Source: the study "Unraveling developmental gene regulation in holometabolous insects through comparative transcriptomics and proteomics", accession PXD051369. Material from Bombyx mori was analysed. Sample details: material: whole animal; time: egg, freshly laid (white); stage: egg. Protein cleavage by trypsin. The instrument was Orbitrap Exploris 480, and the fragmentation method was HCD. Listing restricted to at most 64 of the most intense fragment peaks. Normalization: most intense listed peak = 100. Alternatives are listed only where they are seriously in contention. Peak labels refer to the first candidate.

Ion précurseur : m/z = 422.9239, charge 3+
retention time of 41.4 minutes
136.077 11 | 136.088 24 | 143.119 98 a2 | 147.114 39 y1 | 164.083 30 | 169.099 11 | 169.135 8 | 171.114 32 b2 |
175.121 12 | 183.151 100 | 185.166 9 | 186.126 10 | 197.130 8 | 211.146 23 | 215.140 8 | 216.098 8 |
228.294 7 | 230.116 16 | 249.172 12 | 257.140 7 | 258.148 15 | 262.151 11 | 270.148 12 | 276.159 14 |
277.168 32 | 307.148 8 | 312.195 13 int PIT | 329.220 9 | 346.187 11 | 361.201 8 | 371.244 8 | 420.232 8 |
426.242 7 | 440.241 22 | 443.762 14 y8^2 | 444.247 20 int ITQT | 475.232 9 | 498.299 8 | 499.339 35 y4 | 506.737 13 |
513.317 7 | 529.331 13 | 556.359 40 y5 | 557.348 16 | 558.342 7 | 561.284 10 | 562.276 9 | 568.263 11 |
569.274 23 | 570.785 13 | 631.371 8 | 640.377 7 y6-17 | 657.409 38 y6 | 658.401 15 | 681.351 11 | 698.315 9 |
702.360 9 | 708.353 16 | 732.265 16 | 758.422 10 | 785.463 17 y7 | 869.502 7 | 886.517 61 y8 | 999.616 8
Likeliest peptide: AVPITQTGPVRK
Estimated confidence: secure, 99%
Could also be: nothing close
Mods: none
Calculated monoisotopic mass: 1265.7456 Da
Cleavages seen: 7 of 11
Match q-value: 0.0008
Observed mass: 1265.750 Da
Stretches of unproven order: A1-V2, P3-I4, P9-R11